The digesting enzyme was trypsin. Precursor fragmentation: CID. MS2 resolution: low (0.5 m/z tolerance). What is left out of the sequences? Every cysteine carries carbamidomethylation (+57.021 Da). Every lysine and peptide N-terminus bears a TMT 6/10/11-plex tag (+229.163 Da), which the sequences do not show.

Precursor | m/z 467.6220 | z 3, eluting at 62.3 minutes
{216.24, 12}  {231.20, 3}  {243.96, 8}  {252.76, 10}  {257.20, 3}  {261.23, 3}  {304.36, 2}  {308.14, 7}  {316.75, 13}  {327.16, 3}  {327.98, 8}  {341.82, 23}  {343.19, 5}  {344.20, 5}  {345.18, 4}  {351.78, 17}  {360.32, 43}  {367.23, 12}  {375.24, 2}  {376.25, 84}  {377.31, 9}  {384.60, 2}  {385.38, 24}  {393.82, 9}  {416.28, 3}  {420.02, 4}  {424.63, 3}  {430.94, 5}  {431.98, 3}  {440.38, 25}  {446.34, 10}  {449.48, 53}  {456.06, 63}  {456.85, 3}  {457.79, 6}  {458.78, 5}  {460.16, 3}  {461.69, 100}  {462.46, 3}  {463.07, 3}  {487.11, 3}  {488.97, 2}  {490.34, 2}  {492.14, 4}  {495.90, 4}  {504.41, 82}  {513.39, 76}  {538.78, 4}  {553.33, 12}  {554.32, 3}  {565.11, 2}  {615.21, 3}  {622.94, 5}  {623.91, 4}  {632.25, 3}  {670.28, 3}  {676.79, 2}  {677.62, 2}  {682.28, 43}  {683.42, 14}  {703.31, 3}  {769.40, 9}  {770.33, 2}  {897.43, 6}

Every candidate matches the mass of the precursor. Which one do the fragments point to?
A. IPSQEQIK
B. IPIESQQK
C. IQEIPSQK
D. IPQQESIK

Answer: B
Looking at matched b and y ions, we get 4 for A, 13 for B, 6 for C and 4 for D.

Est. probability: 99%
Annotation:
- 252.76: y2 2+
- 316.75: y3 2+
- 341.82: b4 2+
- 343.19: b1
- 360.32: y4 2+
- 376.25: y1
- 377.31: y1 13C
- 385.38: b5 2+
- 440.38: b2 or b6-H2O 2+
- 449.48: b6 2+
- 461.69: precursor-H2O 3+
- 504.41: y2
- 513.39: b7 2+
- 553.33: b3
- 554.32: b3 13C
- 632.25: y3
- 682.28: b4
- 683.42: b4 13C
- 769.40: b5
- 770.33: b5 13C
- 897.43: b6